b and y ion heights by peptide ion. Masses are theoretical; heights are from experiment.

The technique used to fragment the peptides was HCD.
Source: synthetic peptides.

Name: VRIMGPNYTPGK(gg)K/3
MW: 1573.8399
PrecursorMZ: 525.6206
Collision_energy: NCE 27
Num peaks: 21
147.1128 1 y1
256.1768 2 b2
272.1661 18 y4++
322.6899 4 y5++
327.6914 1 b6++
369.2609 1 b3
384.7129 6 b7++
389.2507 3 y2
446.2722 6 y3
466.2446 15 b8++
500.3014 9 b4
509.7694 1 y8++
516.7684 13 b9++
543.3250 100 y4
557.3228 15 b5
644.3726 14 y5
768.4185 33 b7
807.4359 4 y6
921.4789 2 y7
931.4818 16 b8
1032.5295 6 b9

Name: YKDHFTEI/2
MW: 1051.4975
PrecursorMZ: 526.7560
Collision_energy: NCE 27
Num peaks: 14
132.1019 42 y1
261.1445 15 y2
292.1656 7 b2
362.1922 7 y3
396.6874 12 b6++
445.2243 9 y7++
461.2087 100 b7++
509.2606 12 y4
544.2514 23 b4
691.3198 18 b5
761.3464 21 y6
792.3675 27 b6
889.4414 12 y7
921.4101 53 b7

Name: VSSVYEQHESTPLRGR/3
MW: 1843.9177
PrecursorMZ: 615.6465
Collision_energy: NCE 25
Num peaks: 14
187.1077 19 b2
274.1397 4 b3
350.2166 2 y6++
373.2082 3 b4
393.7327 5 y7++
458.2540 4 y8++
526.7834 10 y9++
536.2715 1 b5
590.8127 14 y10++
655.3340 31 y11++
736.8657 100 y12++
786.3999 24 y13++
829.9159 87 y14++
873.4319 68 y15++

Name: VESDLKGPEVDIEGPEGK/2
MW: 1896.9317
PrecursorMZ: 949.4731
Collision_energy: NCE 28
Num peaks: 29
147.1128 2 y1
204.1343 13 y2
229.1183 13 b2
316.1503 7 b3
430.2296 12 y4
431.1772 21 b4
487.2511 43 y5
544.2613 31 b5
616.2937 16 y6
672.3563 19 b6
677.8461 27 y13++
729.3777 43 y7
734.3881 29 y14++
791.9016 5 y15++
826.4305 4 b8
835.4176 36 y16++
844.4047 15 y8
899.9389 5 y17++
943.4731 6 y9
955.4731 5 b9
1054.5415 7 b10
1169.5685 41 y11
1226.5900 100 y12
1282.6525 5 b12
1354.6849 17 y13
1411.6951 12 b13
1467.7689 2 y14
1468.7166 6 b14
1694.8119 1 b16

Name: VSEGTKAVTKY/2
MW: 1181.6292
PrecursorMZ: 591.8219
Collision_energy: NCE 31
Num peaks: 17
187.1077 64 b2
316.1503 7 b3
373.1718 9 b4
411.2238 36 y3
434.2504 20 y8++
498.7717 26 y9++
510.2922 8 y4
542.2877 88 y10++
581.3293 11 y5
602.3144 15 b6
673.3515 90 b7
709.4243 20 y6
772.4199 100 b8
810.4720 13 y7
867.4935 30 y8
996.5360 35 y9
1083.5681 37 y10

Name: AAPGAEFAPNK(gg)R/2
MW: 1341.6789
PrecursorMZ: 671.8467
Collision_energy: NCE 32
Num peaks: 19
143.0815 2 b2
175.1190 5 y1
297.1557 4 b4
368.1928 3 b5
417.2568 2 y2
423.7327 2 y6++
531.2997 3 y3
552.2833 2 y9++
600.8096 100 y10++
628.3525 98 y4
636.3282 5 y11++
644.3038 3 b7
699.3896 58 y5
715.3409 2 b8
846.4581 63 y6
975.5007 34 y7
1046.5377 19 y8
1103.5592 37 y9
1200.6119 10 y10

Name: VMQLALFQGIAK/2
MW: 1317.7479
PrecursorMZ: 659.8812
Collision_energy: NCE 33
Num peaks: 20
147.1128 20 y1
218.1499 27 y2
231.1162 41 b2
331.2340 7 y3
332.1949 5 y6++
359.1747 77 b3
388.2554 42 y4
388.7369 2 y7++
472.2588 14 b4
516.3140 28 y5
543.2960 10 b5
656.3800 4 b6
663.3824 74 y6
776.4665 58 y7
803.4484 2 b7
847.5036 100 y8
960.5877 64 y9
988.5284 2 b9
1088.6462 28 y10
1219.6868 1 y11

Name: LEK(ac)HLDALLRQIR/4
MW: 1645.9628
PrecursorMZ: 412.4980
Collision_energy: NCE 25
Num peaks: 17
175.1190 3 y1
243.1339 6 b2
275.6528 6 b4++
343.2270 2 y5++
366.5645 3 y9+++
389.7083 3 b6++
399.7690 3 y6++
412.2508 26 y10+++
413.2395 4 b3
416.2616 2 y3
435.2876 32 y7++
468.9526 100 y11+++
492.8011 45 y8++
511.9669 86 y12+++
549.3431 38 y9++
550.2984 7 b4
617.8726 38 y10++

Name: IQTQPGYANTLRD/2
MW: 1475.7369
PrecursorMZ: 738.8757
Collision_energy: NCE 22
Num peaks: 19
242.1499 59 b2
290.1459 4 y2
343.1976 16 b3
403.2299 2 y3
471.2562 33 b4
503.7513 12 y9++
567.7805 4 y10++
618.3206 18 y5
625.3304 2 b6
672.3569 5 b12++
682.3337 8 y12++
689.3577 9 y6
788.3937 3 b7
852.4210 2 y7
859.4308 2 b8
909.4424 4 y8
1006.4952 100 y9
1134.5538 9 y10
1235.6014 30 y11